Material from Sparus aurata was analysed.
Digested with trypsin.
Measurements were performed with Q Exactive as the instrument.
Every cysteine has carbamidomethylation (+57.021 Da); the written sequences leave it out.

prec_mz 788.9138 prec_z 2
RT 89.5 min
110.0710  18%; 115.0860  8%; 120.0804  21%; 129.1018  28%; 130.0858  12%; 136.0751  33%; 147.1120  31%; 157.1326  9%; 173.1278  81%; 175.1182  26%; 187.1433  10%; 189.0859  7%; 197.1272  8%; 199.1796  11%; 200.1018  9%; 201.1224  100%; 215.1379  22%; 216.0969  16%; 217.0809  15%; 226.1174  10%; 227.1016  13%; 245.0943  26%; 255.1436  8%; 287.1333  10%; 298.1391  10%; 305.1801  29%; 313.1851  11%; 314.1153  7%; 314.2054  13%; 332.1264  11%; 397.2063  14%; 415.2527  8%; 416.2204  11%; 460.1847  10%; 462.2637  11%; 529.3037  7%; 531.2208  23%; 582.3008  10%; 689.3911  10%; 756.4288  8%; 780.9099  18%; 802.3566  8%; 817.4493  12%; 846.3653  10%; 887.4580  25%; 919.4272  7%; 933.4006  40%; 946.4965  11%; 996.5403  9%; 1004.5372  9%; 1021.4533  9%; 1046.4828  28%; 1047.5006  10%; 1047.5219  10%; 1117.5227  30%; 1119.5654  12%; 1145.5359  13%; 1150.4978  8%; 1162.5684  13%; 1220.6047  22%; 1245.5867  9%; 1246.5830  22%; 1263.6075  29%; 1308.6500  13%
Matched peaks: 201.1224 (b2) | 173.1278 (a2) | 147.1120 (y1) | 305.1801 (y3) | 1263.6075 (y11) | 129.1018 (y1-18) | 1246.5830 (y11-17) | 1162.5684 (y10) | 314.2054 (b3) | 1145.5359 (y10-17) | 817.4493 (y7) | 130.0858 (y1-17) | 462.2637 (y4) | 946.4965 (y8) | 689.3911 (y6) | 415.2527 (b4)
Leading candidate: SLITDTEQNLR(cit)SAK (0.90)
Chemical formula: C65H113N19O26
Mass error: +1.7 ppm
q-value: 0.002
Protein: Periplakin (PPL, A0A671V0I1)
Taxon: Sparus aurata
Order not shown by the fragments: S1-L2, D5-T6, N9-L10, S12-A13